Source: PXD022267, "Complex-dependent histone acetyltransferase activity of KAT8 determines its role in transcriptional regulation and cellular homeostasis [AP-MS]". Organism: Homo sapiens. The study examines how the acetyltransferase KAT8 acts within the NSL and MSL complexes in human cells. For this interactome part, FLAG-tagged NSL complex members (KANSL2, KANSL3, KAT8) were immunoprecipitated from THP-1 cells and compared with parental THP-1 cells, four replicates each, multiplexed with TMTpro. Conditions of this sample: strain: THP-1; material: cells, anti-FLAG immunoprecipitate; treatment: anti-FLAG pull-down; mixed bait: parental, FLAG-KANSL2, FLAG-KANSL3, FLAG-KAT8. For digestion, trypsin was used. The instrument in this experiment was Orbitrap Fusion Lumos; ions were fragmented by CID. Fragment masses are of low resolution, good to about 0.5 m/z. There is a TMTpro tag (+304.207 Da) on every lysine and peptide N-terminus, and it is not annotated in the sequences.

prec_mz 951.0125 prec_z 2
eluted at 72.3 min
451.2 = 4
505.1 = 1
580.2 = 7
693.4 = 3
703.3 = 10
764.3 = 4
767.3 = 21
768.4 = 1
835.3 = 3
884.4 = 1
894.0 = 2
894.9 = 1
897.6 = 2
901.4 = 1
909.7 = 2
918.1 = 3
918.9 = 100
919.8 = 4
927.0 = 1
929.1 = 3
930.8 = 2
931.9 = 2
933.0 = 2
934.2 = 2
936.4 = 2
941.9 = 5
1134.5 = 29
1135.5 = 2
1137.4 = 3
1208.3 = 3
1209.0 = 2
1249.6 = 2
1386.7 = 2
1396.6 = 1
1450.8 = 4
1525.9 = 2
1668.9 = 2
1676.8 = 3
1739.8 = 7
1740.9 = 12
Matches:
#1 AEM[Oxidation]DPTTAALEK (secure)
Molecular formula: C69[13C]14H139N15[15N]4O28S | Error: -0.2 ppm | Matched intensity: 34% | Bonds covered: 7 of 11 | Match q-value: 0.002 | Taxon: Homo sapiens | Neutral mass: 1900.010 Da | Peptide ends: one end was not made by the enzyme
Peak labels:
- 451.2: y(1)+
- 580.2: y(2)+
- 693.4: y(3)+
- 764.3: y(4)+
- 767.3: b(4)+
- 768.4: b(4)+ M+1
- 835.3: y(5)+
- 941.9: p-H2O++
- 1134.5: y(8)+
- 1135.5: y(8)+ M+1
- 1137.4: b(8)+
- 1208.3: b(9)+
- 1249.6: y(9)+
- 1450.8: b(11)+